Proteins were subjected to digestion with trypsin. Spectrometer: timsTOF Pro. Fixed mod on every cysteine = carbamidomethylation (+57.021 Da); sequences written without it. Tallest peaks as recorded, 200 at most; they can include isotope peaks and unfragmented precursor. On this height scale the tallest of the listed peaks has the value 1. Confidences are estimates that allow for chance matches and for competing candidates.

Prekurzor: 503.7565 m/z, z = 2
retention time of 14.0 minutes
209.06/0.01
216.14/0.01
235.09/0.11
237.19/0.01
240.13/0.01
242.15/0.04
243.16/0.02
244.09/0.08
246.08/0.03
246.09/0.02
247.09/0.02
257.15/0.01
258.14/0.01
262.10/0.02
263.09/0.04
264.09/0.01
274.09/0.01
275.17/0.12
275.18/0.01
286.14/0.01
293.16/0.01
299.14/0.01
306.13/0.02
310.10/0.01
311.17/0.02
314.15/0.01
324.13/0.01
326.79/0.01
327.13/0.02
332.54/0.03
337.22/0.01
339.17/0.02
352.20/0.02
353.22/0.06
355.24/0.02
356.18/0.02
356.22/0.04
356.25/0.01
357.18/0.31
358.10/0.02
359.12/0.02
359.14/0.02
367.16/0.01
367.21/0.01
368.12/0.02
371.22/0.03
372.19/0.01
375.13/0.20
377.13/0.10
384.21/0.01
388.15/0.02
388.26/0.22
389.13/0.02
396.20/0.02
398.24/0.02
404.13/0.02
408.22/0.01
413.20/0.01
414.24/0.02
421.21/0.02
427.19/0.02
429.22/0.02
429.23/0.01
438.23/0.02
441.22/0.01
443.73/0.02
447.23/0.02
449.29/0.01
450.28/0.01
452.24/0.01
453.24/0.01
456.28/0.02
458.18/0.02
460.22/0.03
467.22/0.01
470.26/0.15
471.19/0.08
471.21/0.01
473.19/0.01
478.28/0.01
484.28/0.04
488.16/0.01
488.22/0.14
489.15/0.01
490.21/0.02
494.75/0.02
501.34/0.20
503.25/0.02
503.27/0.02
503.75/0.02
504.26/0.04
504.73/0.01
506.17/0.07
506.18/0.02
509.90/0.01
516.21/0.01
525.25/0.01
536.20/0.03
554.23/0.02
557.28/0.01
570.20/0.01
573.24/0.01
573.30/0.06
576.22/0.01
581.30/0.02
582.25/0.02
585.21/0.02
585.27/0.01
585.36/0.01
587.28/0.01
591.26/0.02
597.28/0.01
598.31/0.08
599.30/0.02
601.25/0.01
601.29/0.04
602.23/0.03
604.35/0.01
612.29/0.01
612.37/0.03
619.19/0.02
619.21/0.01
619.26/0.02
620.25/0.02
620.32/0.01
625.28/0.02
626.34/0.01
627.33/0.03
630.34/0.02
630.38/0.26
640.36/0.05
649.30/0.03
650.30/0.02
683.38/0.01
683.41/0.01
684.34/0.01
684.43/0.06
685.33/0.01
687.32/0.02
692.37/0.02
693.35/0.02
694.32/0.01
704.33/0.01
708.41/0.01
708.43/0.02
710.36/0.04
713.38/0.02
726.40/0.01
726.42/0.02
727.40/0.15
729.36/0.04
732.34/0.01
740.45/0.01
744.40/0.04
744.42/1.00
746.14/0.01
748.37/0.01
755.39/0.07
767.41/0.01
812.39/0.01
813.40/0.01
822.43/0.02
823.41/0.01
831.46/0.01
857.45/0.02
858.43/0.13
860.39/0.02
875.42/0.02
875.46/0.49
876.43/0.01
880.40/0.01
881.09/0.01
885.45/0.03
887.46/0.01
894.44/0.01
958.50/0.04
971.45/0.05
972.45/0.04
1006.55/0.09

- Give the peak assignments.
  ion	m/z
a2	235.09
int LQ	242.15
int NE	244.09
int MN	246.09
y2-NH3	258.14
b2	263.09
y2	275.17
int NEL-H2O	339.17
int ELL	356.22
int NEL	357.18
b3-H2O	359.12
y3-NH3	371.22
int MNE	375.13
b3	377.13
y3	388.26
y7-H2O++	429.23
y7++	438.23
int NELL	470.26
int ELLQ	484.28
b4-H2O	488.16
int MNEL	488.22
b4-NH3	489.15
precursor-H2O++	494.75
y4	501.34
precursor++	503.75
b4	506.17
a5	591.26
b5-H2O	601.25
b5-NH3	602.23
y5-H2O	612.37
b5	619.26
y5	630.38
y6-H2O	726.42
y6-NH3	727.40
b6	732.34
y6	744.42
y7-H2O	857.45
y7-NH3	858.43
b7	860.39
y7	875.46

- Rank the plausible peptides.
  MMNELLQK
How sure: firm, 99%

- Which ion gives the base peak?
  At m/z 744.42: y6, corresponding to the last 6 residues (NELLQK), charge 1+.

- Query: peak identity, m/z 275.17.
  For m/z 275.17, the assignment is y2: the last 2 residues (QK), charge 1+.